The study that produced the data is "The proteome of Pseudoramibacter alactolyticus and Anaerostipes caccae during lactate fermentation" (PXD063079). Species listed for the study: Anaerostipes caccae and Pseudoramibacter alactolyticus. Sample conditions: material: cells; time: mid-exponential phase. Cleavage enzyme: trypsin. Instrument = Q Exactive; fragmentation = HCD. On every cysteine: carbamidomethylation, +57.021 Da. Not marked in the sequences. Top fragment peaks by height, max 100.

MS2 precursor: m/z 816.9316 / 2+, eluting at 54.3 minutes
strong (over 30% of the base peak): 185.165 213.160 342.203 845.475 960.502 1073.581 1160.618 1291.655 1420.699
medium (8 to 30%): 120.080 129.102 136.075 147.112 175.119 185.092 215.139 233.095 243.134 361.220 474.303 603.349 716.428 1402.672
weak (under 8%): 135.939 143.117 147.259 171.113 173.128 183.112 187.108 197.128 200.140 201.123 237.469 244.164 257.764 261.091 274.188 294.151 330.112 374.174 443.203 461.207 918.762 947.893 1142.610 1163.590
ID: VLEMSIDELELSVR
Confidence: 99%
Elemental formula: C70H121N17O25S | Theoretical neutral mass: 1631.8440 Da | Intensity explained: 85% | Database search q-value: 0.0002 | Protein's organism: Anaerostipes caccae | Order not fixed by the main ion series: V1-L2
What each peak is: y(1) (175.119), y(2) (274.188), y(3) (361.220), y(4) (474.303), y(5) (603.349), y(6) (716.428), y(7) (845.475), y(8) (960.502), y(9) (1073.581), y(10) (1160.618), y(11) (1291.655), y(12) (1420.699), b(2) (213.160), b(3) (342.203), y(10)-H2O (1142.610), a(2) (185.165), internal SI-CO (173.128), internal SI-H2O (183.112), internal SV (187.108), internal SI (201.123), internal LE-CO (215.139), internal EM-CO (233.095), internal LE (243.134), internal EM (261.091), internal LEM (374.174), internal LEMS (461.207)